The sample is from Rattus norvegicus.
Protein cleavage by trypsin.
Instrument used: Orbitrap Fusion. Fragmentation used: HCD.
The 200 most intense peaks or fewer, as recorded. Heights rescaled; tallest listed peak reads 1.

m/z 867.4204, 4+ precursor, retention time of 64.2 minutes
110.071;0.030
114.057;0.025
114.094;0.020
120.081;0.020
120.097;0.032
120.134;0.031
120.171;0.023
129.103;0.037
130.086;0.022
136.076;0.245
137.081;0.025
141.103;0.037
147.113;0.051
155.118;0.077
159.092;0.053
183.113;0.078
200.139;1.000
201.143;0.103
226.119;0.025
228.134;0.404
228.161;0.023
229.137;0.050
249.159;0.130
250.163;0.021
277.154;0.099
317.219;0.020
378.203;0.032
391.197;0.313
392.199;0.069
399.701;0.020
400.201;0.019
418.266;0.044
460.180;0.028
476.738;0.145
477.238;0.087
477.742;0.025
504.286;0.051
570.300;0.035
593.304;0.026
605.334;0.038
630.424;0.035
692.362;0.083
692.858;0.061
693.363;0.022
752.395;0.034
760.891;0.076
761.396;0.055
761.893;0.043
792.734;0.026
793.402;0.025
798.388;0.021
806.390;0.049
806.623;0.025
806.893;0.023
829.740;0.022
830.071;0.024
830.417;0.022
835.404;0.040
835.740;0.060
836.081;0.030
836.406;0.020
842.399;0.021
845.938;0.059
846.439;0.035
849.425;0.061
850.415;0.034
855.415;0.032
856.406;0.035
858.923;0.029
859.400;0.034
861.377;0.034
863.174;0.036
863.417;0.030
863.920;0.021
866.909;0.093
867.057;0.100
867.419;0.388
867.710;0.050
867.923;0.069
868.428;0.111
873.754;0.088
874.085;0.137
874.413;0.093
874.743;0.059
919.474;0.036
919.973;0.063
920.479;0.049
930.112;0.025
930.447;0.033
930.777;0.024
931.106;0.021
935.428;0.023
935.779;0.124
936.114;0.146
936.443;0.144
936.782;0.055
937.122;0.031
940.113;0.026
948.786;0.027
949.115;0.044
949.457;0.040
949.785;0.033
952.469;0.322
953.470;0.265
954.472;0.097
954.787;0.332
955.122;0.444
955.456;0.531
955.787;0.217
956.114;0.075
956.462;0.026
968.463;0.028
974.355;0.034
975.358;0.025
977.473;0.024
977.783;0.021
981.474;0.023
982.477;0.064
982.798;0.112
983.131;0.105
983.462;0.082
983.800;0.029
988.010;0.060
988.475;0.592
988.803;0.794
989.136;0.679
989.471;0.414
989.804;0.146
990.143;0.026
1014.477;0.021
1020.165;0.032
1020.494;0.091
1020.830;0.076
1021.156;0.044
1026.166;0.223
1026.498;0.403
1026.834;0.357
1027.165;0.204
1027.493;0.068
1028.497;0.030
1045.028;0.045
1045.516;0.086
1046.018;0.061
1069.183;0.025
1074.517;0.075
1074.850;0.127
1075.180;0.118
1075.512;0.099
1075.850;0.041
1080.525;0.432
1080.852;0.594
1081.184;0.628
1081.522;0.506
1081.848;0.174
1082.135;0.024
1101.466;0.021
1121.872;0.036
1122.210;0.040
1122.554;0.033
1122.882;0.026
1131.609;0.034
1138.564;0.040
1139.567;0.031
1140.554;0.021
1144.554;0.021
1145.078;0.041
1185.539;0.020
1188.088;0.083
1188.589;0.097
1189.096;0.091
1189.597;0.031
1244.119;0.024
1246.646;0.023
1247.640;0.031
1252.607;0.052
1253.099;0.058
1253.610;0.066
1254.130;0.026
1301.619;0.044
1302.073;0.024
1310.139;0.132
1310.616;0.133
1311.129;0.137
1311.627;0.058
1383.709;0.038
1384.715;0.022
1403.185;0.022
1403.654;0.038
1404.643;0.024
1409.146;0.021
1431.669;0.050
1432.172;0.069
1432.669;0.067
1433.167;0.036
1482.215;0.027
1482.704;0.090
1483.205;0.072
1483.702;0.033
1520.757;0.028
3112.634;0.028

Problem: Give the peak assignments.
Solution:
ion	m/z
H immonium	110.07
F immonium	120.08
y1-H2O+	129.10
y1-NH3+	130.09
Y immonium	136.08
Y immonium 13C	137.08
y1+	147.11
W immonium	159.09
a2+	200.14
a2+ 13C	201.14
b2+	228.13
b2+ 13C	229.14
internal IY-CO	249.16
internal IY-CO 13C	250.16
internal IY	277.15
y3+	317.22
internal YLT	378.20
b3+	391.20
b3+ 13C	392.20
y4+	418.27
internal TGWD	460.18
b4+	504.29
b5+	605.33
y6+	630.42
y12++	692.36
y12++ 13C	692.86
y12++ 13C2	693.36
y13++	760.89
y13++ 13C	761.40
y13++ 13C2	761.89
b7-H2O+	830.42
y22+++	835.40
y22+++ 13C	835.74
y22+++ 13C2	836.08
y15++	845.94
y15++ 13C	846.44
p-NH3++++	863.17
p-NH3++++ 13C	863.42
p++++	867.42
y23+++	873.75
y23+++ 13C	874.09
y23+++ 13C2	874.41
y23+++ 13C3	874.74
y16++	919.47
y16++ 13C	919.97
y16++ 13C2	920.48
y24+++	935.78
y24+++ 13C	936.11
y24+++ 13C2	936.44
y24+++ 13C3	936.78
y25+++	954.79
y25+++ 13C	955.12
y25+++ 13C2	955.46
y25+++ 13C3	955.79
y17++	988.01
y26+++	988.48
y26+++ 13C	988.80
y26+++ 13C2	989.14
y26+++ 13C3	989.47
y27+++	1026.17
y27+++ 13C	1026.50
y27+++ 13C2	1026.83
y27+++ 13C3	1027.17
y18++	1045.03
y19++	1080.53
y10+	1131.61
y20++	1144.55
y21++	1188.09
y21++ 13C	1188.59
y21++ 13C2	1189.10
y21++ 13C3	1189.60
y22-NH3++	1244.12
y11+	1246.65
y11+ 13C	1247.64
y22++	1252.61
y22++ 13C	1253.10
y22++ 13C2	1253.61
y23-NH3++	1301.62
y23++	1310.14
y12+	1383.71
y12+ 13C	1384.72
y24++	1403.19
y25++	1431.67
y25++ 13C	1432.17
y25++ 13C2	1432.67
y25++ 13C3	1433.17
y26++	1482.22
y13+	1520.76

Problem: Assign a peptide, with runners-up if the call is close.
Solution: NIYLTGWDESQANHFAVHHDEEKDVITGLK [secure]

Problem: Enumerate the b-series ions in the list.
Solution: b2, b3, b4 and b5.

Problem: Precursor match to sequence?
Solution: Theory gives m/z 867.4220; the error is then -1.9 ppm.

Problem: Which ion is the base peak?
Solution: m/z 200.139 = a2+; the first 2 residues (NI), charge 1+, minus CO.

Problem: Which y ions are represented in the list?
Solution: y1, y3, y4, y6, y10, y11, y12, y13, y15, y16, y17, y18, y19, y20, y21, y22, y23, y24, y25, y26 and y27.